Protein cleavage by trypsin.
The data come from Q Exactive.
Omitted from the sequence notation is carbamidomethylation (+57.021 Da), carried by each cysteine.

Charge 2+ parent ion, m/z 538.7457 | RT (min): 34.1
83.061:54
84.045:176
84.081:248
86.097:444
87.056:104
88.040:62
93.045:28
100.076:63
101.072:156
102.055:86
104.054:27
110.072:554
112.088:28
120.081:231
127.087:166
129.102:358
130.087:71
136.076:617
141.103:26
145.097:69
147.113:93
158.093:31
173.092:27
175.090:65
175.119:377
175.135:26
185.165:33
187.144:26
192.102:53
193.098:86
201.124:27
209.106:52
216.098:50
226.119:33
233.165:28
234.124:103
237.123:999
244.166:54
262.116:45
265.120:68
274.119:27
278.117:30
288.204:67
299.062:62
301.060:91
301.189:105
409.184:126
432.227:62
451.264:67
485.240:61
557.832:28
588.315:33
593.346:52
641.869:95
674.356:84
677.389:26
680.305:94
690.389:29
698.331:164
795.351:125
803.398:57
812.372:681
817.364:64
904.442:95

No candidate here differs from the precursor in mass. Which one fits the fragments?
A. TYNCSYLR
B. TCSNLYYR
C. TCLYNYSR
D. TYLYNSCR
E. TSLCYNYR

A, sequence TYNCSYLR. In terms of matched b and y ions, the counts are 6 for A, 1 for B, 1 for C, 3 for D and 1 for E.

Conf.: very high
Peak identities:
175.12: y1 +R
288.20: y2 +L
451.26: y3 +Y
698.33: y5 +CS
812.37: y6 +N
265.12: b2 +TY
158.09: y1-NH3
795.35: y6-NH3
237.12: a2
278.12: internal YN
86.10: immonium L/I
87.06: immonium N
112.09: immonium R-NH3
136.08: immonium Y